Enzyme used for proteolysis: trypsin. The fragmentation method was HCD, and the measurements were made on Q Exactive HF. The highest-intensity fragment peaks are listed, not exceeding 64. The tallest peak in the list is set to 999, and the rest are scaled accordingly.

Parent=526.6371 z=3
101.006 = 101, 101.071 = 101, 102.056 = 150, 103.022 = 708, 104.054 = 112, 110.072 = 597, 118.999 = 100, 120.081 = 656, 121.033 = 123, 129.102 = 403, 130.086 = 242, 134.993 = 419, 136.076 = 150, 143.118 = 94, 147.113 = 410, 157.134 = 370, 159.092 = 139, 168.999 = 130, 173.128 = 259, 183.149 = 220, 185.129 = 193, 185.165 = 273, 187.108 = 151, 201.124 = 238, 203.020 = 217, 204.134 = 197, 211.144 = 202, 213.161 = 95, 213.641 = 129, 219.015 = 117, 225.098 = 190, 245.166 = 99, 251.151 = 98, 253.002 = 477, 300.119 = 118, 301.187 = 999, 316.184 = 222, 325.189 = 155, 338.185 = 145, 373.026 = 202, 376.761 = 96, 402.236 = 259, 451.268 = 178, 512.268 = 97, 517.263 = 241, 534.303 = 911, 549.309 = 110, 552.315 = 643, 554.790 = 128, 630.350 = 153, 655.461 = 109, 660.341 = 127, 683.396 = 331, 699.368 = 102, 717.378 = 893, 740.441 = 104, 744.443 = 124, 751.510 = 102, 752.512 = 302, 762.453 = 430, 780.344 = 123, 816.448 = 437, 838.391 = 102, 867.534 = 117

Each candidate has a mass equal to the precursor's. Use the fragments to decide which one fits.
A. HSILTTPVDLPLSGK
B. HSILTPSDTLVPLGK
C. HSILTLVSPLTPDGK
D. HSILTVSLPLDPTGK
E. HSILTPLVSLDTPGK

The answer is E.

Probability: 99%
Fragment annotation: 147.113 [y1] | 204.134 [y2] | 301.187 [y3] | 402.236 [y4] | 517.263 [y5] | 630.350 [y6] | 717.378 [y7] | 816.448 [y8] | 225.098 [b2] | 338.185 [b3] | 451.268 [b4] | 552.315 [b5] | 325.189 [b6++] | 762.453 [b7] | 129.102 [y1-H2O] | 130.086 [y1-NH3] | 187.108 [y2-NH3] | 699.368 [y7-H2O] | 534.303 [b5-H2O] | 316.184 [b6-H2O++] | 744.443 [b7-H2O] | 173.128 [internal SI-CO] | 183.149 [internal PL-CO] | 185.165 [internal LV-CO] | 201.124 [internal SI] | 211.144 [internal PL] | 213.161 [internal LV] | 110.072 [imm. H]